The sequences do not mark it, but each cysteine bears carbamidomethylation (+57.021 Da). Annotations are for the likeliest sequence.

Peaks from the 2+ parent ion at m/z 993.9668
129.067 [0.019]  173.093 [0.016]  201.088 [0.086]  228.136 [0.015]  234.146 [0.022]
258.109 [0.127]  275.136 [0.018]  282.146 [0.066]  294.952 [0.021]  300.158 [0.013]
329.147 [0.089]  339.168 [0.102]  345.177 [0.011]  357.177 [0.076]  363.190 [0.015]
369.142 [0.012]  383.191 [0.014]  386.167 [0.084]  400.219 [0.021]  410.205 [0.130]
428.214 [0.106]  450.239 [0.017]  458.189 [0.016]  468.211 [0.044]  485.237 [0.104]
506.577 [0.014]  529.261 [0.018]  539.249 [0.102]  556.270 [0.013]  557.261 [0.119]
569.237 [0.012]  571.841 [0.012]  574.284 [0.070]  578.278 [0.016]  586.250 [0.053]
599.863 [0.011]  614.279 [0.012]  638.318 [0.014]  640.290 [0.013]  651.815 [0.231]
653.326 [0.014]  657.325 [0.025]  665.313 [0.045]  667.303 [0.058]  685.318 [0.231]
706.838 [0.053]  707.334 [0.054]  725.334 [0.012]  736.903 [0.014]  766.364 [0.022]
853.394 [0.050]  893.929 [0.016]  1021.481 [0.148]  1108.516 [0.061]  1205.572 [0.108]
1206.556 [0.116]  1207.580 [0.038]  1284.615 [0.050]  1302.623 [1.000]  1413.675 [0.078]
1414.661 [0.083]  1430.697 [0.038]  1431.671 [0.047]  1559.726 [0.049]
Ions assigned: 234.146 -> y2+; 363.190 -> y3+; 578.278 -> y5+; 665.313 -> y6+; 766.364 -> y7+; 853.394 -> y8+; 1021.481 -> y10+; 1108.516 -> y11+; 1205.572 -> y12+; 1302.623 -> y13+; 651.815 -> y13++; 1430.697 -> y14+; 1559.726 -> y15+; 893.929 -> y18++; 201.088 -> b2+; 300.158 -> b3+; 357.177 -> b4+; 428.214 -> b5+; 557.261 -> b6+; 685.318 -> b7+; 345.177 -> y3-H2O+; 1284.615 -> y13-H2O+; 706.838 -> y14-H2O++; 707.334 -> y14-NH3++; 282.146 -> b3-H2O+; 339.168 -> b4-H2O+; 410.205 -> b5-H2O+; 539.249 -> b6-H2O+; 667.303 -> b7-H2O+; 173.093 -> a2+; 400.219 -> a5+; 529.261 -> a6+; 657.325 -> a7+; 129.067 -> internal GA; 228.136 -> internal AVG; 258.109 -> internal EQ; 329.147 -> internal AEQ; 386.167 -> internal GAEQ; 450.239 -> internal PPSPA
Likeliest peptide: EAVGAEQPPSPASTSSQESK - 99%
Mods: none
Chemical formula: C81H131N23O35
Calculated monoisotopic mass: 1985.9178 Da
Explained intensity: 80%
Source protein: SH3 and cysteine-rich domain-containing protein (STAC, Q99469)
Species: Homo sapiens
Order not shown by the fragments: E1-A2, P11-A12, S16-Q17, S19-K20

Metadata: In terms of species, the sample is from Homo sapiens. Digest: trypsin. Spectra were acquired by HCD fragmentation.